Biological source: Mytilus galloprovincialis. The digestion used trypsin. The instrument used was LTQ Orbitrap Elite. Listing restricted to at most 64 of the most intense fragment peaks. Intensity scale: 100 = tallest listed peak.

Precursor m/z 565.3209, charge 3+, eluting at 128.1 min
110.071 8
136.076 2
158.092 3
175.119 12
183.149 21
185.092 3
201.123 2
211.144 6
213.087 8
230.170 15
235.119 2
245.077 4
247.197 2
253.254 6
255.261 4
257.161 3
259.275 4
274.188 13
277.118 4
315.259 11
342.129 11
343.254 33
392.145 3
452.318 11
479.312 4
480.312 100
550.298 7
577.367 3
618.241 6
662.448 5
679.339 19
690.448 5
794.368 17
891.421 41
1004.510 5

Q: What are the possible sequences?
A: [TMT6plex]-LHPLLPDEFEVR 0.99

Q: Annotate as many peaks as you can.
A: immonium H at 110.071, y1-NH3 at 158.092, y1 at 175.119, internal-PL-CO at 183.149, internal-PD-CO at 185.092, internal-PL at 211.144, internal-PD at 213.087, cleaved tag at 230.170, internal-HP at 235.119, internal-DE at 245.077, y2-NH3 at 257.161, y2 at 274.188, internal-EF at 277.118, a1 at 315.259, internal-PDE at 342.129, b1 at 343.254, internal-DEF at 392.145, a2 at 452.318, b2 at 480.312, y4 at 550.298, b3 at 577.367, internal-PDEFE at 618.241, y5 at 679.339, b4 at 690.448, y6 at 794.368, y7 at 891.421, y8 at 1004.510